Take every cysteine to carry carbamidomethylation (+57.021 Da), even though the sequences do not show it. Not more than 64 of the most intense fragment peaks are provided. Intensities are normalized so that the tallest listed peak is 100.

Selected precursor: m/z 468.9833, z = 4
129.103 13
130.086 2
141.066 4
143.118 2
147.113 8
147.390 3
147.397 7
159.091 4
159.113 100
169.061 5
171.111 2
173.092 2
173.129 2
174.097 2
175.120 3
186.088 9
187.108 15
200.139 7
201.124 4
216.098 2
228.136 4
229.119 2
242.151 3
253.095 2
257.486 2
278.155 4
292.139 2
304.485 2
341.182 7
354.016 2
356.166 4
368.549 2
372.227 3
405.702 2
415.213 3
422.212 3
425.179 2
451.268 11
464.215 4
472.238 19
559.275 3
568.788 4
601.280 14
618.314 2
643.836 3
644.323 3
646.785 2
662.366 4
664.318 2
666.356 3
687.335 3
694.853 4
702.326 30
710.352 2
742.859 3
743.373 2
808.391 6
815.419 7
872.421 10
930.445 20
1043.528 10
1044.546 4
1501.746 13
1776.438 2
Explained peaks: {"y1 +K": 147.113, "y2 +M": 278.155, "y3 +H": 415.213, "y4 +G": 472.238, "y5 +E": 601.280, "y6 +T": 702.326, "y7 +L": 815.419, "y8 +D": 930.445, "y9 +I": 1043.528, "y11²⁺ +DK": 643.836, "y13 +NT": 1501.746, "y14²⁺ +N": 808.391, "b2 +SV": 187.108, "y1-H2O": 129.103, "y1-NH3": 130.086, "y5-H2O²⁺": 292.139, "y13-NH3²⁺": 742.859, "a2": 159.113, "int AN": 186.088, "int ID-CO": 201.124, "int NT": 216.098, "int ID": 229.119, "int TEGH": 425.179}
Call: SVANNTDKIDLTEGHMK
Confidence in the match: 0.99
Modified residues: none
Calculated mass: 1871.9047 Da
Explained intensity: 67%
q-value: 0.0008
Neutral mass: 1871.904 Da
Cleavage: one end was not made by the enzyme
Order not shown by the fragments: S1-V2, N5-T6, D7-K8

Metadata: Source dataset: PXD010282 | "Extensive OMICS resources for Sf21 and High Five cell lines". Organisms in this study: Spodoptera frugiperda and Trichoplusia ni. Sample details: strain: High Five; material: cells; extract: tryptic peptides, high pH reversed-phase prefractionated; method: MaxQuant Andromeda peak list, HCD FTMS. Digestion: trypsin. Peaks come from MaxQuant's processed lists, in which most multiply charged fragments are given as 1+.